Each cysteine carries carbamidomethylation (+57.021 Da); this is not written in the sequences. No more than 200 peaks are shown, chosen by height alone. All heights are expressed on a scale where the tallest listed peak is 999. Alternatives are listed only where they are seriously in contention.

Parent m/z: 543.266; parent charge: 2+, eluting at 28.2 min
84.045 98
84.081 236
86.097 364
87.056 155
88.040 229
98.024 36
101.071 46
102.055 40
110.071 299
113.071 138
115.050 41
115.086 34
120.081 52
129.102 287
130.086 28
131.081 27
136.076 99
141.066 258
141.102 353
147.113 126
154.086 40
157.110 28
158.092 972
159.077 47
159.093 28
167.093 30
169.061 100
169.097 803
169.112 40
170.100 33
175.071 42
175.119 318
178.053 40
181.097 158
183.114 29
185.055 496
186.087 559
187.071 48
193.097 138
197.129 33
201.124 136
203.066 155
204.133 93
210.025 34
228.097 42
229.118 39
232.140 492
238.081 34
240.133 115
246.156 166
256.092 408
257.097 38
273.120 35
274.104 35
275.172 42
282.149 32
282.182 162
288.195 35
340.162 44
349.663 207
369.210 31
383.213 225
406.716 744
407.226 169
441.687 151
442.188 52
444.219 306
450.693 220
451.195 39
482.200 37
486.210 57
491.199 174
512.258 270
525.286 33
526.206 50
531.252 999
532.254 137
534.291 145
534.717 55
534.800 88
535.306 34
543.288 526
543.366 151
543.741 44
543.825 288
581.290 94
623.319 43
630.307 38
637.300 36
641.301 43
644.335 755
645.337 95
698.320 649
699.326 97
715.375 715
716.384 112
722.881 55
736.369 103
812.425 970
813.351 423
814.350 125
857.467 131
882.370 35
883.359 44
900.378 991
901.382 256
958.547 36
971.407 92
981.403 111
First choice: DSAPAISPDGR
ID confidence: secure, 99%
Mods: none | Molecular formula: C44H72N14O18 | Cleavages seen: 8 of 10 | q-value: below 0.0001 | Protein: Dipeptidyl aminopeptidase/acylaminoacyl-peptidase (RAM_31305, A0A9R0P1X9) | Location: 58-68 | Taxon: Amycolatopsis mediterranei | Precursor neutral mass: 1084.517 Da | Stretches of unproven order: D1-S2, P8-D9
Peak annotations: 175.119 (y1) | 232.140 (y2) | 444.219 (y4) | 531.252 (y5) | 644.335 (y6) | 715.375 (y7) | 812.425 (y8) | 406.716 (y8²⁺) | 203.066 (b2) | 274.104 (b3) | 157.110 (y1-H2O) | 158.092 (y1-NH3) | 185.055 (b2-H2O) | 256.092 (b3-H2O) | 88.040 (a1) | 175.071 (a2) | 131.081 (int. SA-CO) | 141.066 (int. SA-H2O) | 141.102 (int. AP-CO) | 159.077 (int. SA) | 169.097 (int. AP) | 183.114 (int. IS-H2O) | 201.124 (int. IS) | 240.133 (int. APA) | 282.182 (int. PAI) | 369.210 (int. PAIS) | 581.290 (int. PAISPD) | 86.097 (imm. L/I) | 170.100 (int. AP 13C) | 257.097 (b3-H2O 13C) | 532.254 (y5 13C) | 645.337 (y6 13C) | 716.384 (y7 13C)

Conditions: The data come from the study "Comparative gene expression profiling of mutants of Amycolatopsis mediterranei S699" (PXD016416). The sample was sourced from Amycolatopsis mediterranei S699. The sample: material: cells. Protein digestion was performed with trypsin. Instrument = Q Exactive.